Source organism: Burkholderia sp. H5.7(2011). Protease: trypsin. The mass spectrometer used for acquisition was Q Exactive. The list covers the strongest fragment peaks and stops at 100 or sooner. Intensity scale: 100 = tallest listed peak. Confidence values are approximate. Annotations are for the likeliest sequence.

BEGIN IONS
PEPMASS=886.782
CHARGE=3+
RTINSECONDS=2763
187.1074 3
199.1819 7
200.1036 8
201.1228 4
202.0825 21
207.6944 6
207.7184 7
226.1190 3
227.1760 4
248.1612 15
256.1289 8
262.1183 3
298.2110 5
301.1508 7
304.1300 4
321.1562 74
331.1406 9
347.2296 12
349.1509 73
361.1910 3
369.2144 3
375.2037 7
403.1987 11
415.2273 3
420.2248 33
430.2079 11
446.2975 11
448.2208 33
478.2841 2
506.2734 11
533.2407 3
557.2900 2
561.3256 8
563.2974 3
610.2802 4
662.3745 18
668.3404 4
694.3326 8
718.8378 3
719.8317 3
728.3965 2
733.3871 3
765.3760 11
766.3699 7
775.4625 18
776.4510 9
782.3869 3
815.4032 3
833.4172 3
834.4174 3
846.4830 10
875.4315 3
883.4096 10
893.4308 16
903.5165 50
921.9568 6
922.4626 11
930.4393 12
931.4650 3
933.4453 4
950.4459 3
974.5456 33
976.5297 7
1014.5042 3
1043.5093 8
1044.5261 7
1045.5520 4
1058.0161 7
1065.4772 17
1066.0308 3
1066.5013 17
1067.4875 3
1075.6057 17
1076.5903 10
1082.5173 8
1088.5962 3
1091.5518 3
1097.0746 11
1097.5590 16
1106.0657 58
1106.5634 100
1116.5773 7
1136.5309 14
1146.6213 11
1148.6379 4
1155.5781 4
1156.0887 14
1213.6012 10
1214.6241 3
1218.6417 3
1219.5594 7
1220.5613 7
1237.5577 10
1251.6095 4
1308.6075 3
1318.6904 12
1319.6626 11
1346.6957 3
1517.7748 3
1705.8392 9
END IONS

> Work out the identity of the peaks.
- internal-AQ, 200.1036
- internal-SL, 201.1228
- b(3), 202.0825
- y(2), 248.1612
- internal-GGF, 262.1183
- internal-ATAG, 301.1508
- a(4), 321.1562
- b(4)-H2O, 331.1406
- y(3), 347.2296
- b(4), 349.1509
- internal-PSLA, 369.2144
- a(5), 420.2248
- b(5)-H2O, 430.2079
- y(4), 446.2975
- b(5), 448.2208
- internal-PSLAH, 506.2734
- y(5), 561.3256
- internal-PSLAHG, 563.2974
- y(6), 662.3745
- y(7), 775.4625
- y(9), 903.5165
- y(19)++, 921.9568
- y(19)++ isotope, 922.4626
- b(21)-H2O++, 933.4453
- y(10), 974.5456
- y(11), 1075.6057
- y(23)-NH3++, 1097.5590
- y(23)++, 1106.0657
- y(23)++ isotope, 1106.5634
- y(14), 1318.6904
- y(16), 1517.7748
- y(18), 1705.8392

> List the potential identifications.
SGGFVPSLAHGMAQGDATAGAITDVVTK
Estimated confidence: very high

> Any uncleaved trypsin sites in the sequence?
None were missed.

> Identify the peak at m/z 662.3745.
At m/z 662.3745 the ion is y(6), which denotes the last 6 residues (TDVVTK), charge 1+.

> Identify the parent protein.
Probable sugar-binding periplasmic protein (DM43_2781, A0AA88Z5K8, Burkholderia cepacia), residues 366 to 393; number of other genes with the same peptide: 14.

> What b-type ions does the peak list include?
b3, b4 and b5.